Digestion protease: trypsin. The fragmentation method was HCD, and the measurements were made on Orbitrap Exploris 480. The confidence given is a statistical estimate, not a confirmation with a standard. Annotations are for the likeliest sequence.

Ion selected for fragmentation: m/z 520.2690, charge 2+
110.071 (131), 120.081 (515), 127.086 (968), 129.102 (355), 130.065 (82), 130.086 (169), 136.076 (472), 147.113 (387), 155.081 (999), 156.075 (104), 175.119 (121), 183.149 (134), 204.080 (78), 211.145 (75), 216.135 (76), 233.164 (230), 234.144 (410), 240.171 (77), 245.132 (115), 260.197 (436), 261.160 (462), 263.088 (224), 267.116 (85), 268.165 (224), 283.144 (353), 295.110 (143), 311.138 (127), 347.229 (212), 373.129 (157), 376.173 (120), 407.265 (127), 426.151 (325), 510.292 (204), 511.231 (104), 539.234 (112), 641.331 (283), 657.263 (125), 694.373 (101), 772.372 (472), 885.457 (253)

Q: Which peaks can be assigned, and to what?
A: 127.086: a2 | 129.102: y1-H2O | 130.086: y1-NH3 | 136.076: immonium Y | 147.113: y1 | 155.081: b2 | 183.149: int(PL-CO) | 211.145: int(PL) | 216.135: y2-H2O | 234.144: y2 | 240.171: a3 | 245.132: int(LM) | 263.088: int(MM) | 267.116: int(MY-CO) | 268.165: b3 | 295.110: int(MY) | 347.229: y3 | 376.173: int(LMM) | 426.151: int(MMY) | 510.292: y4 | 539.234: int(LMMY) | 641.331: y5 | 772.372: y6 | 885.457: y7

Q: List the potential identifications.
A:
- GPLMMYISK	very high, 99%

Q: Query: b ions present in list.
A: b2 and b3.

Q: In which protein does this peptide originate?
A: Elongation factor 2 (Eef2, P58252), residues 392 to 400.

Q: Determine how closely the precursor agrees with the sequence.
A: Error -0.7 ppm vs. calculated m/z 520.2694.